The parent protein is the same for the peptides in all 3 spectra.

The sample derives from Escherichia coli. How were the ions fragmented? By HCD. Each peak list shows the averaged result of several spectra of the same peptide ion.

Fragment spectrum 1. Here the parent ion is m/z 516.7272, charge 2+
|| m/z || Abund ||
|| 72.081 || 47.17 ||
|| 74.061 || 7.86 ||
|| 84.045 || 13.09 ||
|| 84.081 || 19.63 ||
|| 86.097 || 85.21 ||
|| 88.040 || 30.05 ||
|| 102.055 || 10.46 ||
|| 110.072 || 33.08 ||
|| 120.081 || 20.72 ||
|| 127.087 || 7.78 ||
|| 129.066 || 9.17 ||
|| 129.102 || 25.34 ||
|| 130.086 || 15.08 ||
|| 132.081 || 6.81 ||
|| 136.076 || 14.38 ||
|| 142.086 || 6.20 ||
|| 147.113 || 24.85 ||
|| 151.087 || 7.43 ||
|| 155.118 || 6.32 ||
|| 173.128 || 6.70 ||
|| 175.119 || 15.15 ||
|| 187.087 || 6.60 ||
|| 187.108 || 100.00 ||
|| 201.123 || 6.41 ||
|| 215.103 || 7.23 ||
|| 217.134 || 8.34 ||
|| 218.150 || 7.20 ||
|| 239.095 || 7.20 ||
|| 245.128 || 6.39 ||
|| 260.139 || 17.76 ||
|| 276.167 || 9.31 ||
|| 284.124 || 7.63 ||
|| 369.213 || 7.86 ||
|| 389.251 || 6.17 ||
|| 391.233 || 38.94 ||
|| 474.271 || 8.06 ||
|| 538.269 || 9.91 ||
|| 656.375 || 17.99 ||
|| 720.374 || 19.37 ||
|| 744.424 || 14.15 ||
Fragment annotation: 147.113 [y1 +K], 391.233 [y3 +PF], 538.269 [y4 +M[Oxidation]], 215.103 [b2 +DV], 129.102 [y1-H2O], 130.086 [y1-NH3], 276.167 [y2-H2O], 474.271 [y4-CH4SO], 720.374 [y6-H3PO4], 284.124 [b3-H3PO4], 88.040 [a1], 187.108 [a2], 217.134 [int. PF-CO], 245.128 [int. PF], 72.081 [imm(V)], 84.081 [imm(K-NH3)], 86.097 [imm(L/I)], 120.081 [imm(F)]
Interpretation: DVS[Phospho]IM[Oxidation]PFK [0.99]

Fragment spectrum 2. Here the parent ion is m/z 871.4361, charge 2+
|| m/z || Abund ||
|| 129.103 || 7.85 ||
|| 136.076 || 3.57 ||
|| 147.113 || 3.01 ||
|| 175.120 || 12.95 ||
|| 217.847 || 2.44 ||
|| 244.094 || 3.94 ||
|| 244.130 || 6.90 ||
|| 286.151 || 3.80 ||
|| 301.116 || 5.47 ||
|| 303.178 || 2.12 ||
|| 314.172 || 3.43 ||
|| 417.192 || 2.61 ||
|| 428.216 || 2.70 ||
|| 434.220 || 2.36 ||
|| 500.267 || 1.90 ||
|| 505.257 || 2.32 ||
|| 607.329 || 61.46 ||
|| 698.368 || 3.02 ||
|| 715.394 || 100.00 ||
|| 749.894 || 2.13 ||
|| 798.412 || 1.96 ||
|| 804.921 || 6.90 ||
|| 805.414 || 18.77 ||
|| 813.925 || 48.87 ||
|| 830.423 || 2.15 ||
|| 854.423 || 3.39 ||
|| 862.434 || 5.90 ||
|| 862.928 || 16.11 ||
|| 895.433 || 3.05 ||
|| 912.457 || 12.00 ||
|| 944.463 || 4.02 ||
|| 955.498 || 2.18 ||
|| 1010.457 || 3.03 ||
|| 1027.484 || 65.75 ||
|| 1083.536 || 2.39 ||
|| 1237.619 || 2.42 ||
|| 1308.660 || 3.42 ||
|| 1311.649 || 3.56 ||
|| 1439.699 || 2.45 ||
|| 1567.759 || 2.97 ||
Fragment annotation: 175.120 [y1 +R], 303.178 [y2 +Q], 434.220 [y3 +M], 505.257 [y4 +A], 715.394 [y6 +PL], 830.423 [y7 +D], 944.463 [y8 +N], 607.329 [y10 2+ +LR], 749.894 [y13 2+ +GID], 813.925 [y14 2+ +Q], 244.094 [b2 +DQ], 301.116 [b3 +G], 798.412 [b7], 912.457 [b8 +N], 1027.484 [b9 +D], 1237.619 [b11 +PL], 1308.660 [b12 +A], 1439.699 [b13 +M], 1567.759 [b14 +Q], 286.151 [y2-NH3], 417.192 [y3-NH3], 698.368 [y6-NH3], 1083.536 [y9-NH3], 1311.649 [y11-NH3], 804.921 [y14-H2O 2+], 805.414 [y14-NH3 2+], 895.433 [b8-NH3], 1010.457 [b9-NH3], 862.434 [parent-H2O 2+], 862.928 [parent-NH3 2+]
Interpretation: DQGIDLRNDPLAMQR [0.99]

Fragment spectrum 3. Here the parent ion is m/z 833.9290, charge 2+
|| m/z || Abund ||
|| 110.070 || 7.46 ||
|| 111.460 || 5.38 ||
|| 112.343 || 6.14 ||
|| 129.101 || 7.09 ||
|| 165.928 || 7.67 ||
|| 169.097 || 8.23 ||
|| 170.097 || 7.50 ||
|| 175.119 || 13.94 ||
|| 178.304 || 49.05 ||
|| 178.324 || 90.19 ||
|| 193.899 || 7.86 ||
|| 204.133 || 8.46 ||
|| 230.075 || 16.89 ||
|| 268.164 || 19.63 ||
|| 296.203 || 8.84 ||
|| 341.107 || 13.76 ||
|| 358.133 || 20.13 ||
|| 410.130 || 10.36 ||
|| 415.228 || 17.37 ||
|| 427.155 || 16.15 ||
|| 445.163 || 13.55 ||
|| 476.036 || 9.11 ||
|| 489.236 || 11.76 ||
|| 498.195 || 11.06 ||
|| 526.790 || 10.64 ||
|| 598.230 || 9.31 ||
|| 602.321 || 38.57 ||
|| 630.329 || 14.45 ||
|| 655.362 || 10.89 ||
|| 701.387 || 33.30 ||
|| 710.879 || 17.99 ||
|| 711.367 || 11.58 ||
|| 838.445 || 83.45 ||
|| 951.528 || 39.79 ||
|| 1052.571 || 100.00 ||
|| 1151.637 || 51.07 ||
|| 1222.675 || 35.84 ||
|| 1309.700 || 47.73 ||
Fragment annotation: 175.119 [y1 +R], 489.236 [y4 +QGE], 602.321 [y5 +L], 701.387 [y6 +V], 838.445 [y7 +H], 951.528 [y8 +I], 1052.571 [y9 +T], 526.790 [y9 2+], 1151.637 [y10 +V], 1222.675 [y11 +A], 1309.700 [y12 +S], 655.362 [y12 2+], 230.075 [b2 +DN], 358.133 [b3 +Q], 445.163 [b4 +S], 710.879 [y13-NH3 2+], 341.107 [b3-NH3], 427.155 [b4-H2O], 498.195 [b5-H2O], 110.070 [imm(H)]
Interpretation: DNQSAVTIHVLQGER [0.99]

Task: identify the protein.
Chaperone protein DnaK (dnaK, P0A6Y8).

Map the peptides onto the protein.
DVSIMPFK (85-92), DQGIDLRNDPLAMQR (247-261), DNQSAVTIHVLQGER (431-445).

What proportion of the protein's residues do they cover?
38 of the 638 residues, or 6%.